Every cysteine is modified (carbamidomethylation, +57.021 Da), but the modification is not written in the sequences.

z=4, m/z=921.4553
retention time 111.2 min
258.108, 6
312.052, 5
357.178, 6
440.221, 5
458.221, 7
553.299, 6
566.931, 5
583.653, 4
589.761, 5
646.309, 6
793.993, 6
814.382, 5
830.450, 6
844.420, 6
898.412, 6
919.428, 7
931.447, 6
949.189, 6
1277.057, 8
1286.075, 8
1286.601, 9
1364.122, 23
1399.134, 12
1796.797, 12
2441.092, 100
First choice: TSSLSILAIAGVEPYQEKPGEEYM(ox)NEAQLSHFK
Match probability: 0.60
Measured neutral mass: 3681.792 Da
Marked peaks:
830.450 → y7
898.412 → y15²⁺
2441.092 → y20
814.382 → y20³⁺
1399.134 → y24²⁺
1277.057 → y21-NH3²⁺
258.108 → b3-H2O
458.221 → b5-H2O
357.178 → internal AGVE

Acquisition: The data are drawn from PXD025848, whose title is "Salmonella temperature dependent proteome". The sample was taken from Salmonella enterica subsp. enterica serovar Typhimurium str. 14028S. Sample details: strain: 14028s (NCTC 12023); genotype: wild type; material: whole cell lysate; treatment: growth temperature 20 °C; medium: LB medium. Enzyme: trypsin. Data were collected on Q Exactive.